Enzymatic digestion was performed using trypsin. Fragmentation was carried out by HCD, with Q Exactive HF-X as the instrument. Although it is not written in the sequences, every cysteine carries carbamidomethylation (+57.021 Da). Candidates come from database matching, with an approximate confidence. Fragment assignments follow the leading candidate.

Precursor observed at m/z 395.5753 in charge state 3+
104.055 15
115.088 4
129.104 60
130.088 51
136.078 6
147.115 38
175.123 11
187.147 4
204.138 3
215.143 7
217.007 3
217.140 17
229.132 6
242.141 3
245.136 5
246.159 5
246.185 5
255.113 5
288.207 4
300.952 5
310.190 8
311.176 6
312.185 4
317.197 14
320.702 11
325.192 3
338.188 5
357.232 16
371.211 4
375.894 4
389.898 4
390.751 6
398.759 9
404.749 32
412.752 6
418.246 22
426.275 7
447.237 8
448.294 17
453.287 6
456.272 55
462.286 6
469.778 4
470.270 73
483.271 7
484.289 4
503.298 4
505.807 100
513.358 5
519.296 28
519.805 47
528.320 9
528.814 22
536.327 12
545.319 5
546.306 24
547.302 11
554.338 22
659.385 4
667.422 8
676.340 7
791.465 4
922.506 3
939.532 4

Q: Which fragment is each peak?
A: 147.115: y1; 246.185: y2; 545.319: y5; 357.232: y9+++; 371.211: b3; 484.289: b4; 320.702: b5++; 404.749: b7++; 939.532: b8; 470.270: b8++; 519.805: b9++; 129.104: y1-H2O; 130.088: y1-NH3; 255.113: b2-NH3; 791.465: b7-NH3; 922.506: b8-NH3; 389.898: parent-NH3+++; 104.055: imm M

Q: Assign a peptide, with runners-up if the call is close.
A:
* DRVIRPAMVK (99%)
Another precursor seems to contribute: KPGAVTITTAAR, charge 3, m/z 395.91; its peaks: 175.123: y1; 246.159: y2; 317.197: y3; 418.246: y4; 453.287: b5; 519.296: y5; 554.338: b6; 667.422: b7